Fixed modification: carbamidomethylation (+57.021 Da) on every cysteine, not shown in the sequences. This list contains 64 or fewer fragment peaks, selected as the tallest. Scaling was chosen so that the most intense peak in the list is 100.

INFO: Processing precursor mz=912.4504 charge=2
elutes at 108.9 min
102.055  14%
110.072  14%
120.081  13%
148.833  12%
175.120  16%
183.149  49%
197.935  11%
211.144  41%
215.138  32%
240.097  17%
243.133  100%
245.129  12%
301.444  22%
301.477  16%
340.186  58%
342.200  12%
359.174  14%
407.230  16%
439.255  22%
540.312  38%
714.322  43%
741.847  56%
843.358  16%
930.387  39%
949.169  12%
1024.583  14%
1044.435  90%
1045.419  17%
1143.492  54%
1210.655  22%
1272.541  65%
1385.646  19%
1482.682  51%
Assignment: LEVPLEVNSEGYMTSR (0.90)
Mods: none; Elemental formula: C78H126N20O28S; Calculated mass: 1822.8771 Da; Mass error: +5.0 ppm; Explained intensity: 77%; Backbone bonds with an ion: 10 of 15; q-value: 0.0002; Neutral mass: 1822.886 Da; Order not fixed by the main ion series: L1-E2, G11-S15
Fragment matches: {"243.133": "b2", "1044.435": "y9", "1272.541": "y11", "340.186": "int(PLE)", "741.847": "y13(2+)", "1143.492": "y10", "1482.682": "y13", "183.149": "int(PL-CO)", "714.322": "y6", "211.144": "int(PL)", "930.387": "y8", "215.138": "a2", "439.255": "b4", "1385.646": "y12", "175.120": "y1", "843.358": "y7", "102.055": "imm. E", "245.129": "y2-NH3", "342.200": "b3"}

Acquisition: Sample from Sus scrofa domesticus. The digest was prepared with trypsin. Fragmentation by HCD; spectra measured on Q Exactive HF.